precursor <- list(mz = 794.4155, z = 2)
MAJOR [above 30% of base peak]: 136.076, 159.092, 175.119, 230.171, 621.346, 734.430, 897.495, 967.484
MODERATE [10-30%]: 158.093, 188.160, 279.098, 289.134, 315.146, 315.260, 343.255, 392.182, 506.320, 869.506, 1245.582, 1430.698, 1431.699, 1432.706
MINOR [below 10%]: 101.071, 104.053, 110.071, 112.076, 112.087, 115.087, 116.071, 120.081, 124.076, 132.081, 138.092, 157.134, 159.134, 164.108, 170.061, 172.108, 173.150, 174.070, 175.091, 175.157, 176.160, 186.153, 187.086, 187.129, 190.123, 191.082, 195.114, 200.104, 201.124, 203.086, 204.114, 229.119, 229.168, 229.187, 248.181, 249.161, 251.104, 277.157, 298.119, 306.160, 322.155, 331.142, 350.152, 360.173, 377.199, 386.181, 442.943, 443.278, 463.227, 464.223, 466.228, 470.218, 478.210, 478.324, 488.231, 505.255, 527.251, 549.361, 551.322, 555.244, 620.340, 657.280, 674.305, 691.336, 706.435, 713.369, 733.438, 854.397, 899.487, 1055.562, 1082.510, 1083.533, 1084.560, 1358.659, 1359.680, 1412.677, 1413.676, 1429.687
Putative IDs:
1. (tmt)-LYDLYWQAMR (confidence 0.99)
Modified residues: a TMT 6/10/11-plex tag on the N-terminus
Elemental formula: C72[13C]4H111N16[15N]O18S
Precursor mass error: +2.9 ppm
Explained intensity: 72%
Backbone bonds with an ion: 9 of 9
Residues the ladder does not order: none
Assigned peaks: imm(Q) = 101.07, imm(M) = 104.05, imm(R-NH3) = 112.09, imm(Y) = 136.08, y1-NH3 = 158.09, imm(W) = 159.09, int. QA-CO = 172.11, int. AM-CO = 175.09, y1 = 175.12, int. QA = 200.10, int. DL-CO = 201.12, int. AM = 203.09, int. DL = 229.12, whole tag = 230.17, int. LY-CO = 249.16, int. YD-CO = 251.10, int. LY = 277.16, int. YD = 279.10, y2-NH3 = 289.13, y2 = 306.16, int. WQ = 315.15, a1 = 315.26, int. YW-CO = 322.16, int. QAM = 331.14, b1 = 343.26, int. YW = 350.15, y3-NH3 = 360.17, y3 = 377.20, int. WQA = 386.18, int. YDL = 392.18, int. YWQ = 478.21, a2 = 478.32, y4-NH3 = 488.23, y4 = 505.26, b2 = 506.32, int. YDLY = 555.24, b3 = 621.35, y5-NH3 = 674.31, y5 = 691.34, a4 = 706.44, b4 = 734.43, y6 = 854.40, b5 = 897.50, y7 = 967.48, y8 = 1082.51, y9 = 1245.58

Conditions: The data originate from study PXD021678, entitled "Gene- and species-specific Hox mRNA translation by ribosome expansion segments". The specimen is from Mus musculus. The study asks how a stem-loop in the 5' UTR of mouse Hoxa9 mRNA recruits ribosomes through rRNA expansion segment ES9S. RNA-protein complexes were pulled down with 4xS1m-aptamer fusion RNAs (Hoxa9 elements P3 and P4 in C3H/10T1/2 cell lysate; Hoxa9 IRES180 and an unrelated viral IRES in E11.5 embryo lysate) against an aptamer-only control, and quantified by TMT 6plex. Protease for the digest: trypsin. The spectra come from LTQ Orbitrap Elite, and fragmentation was by HCD.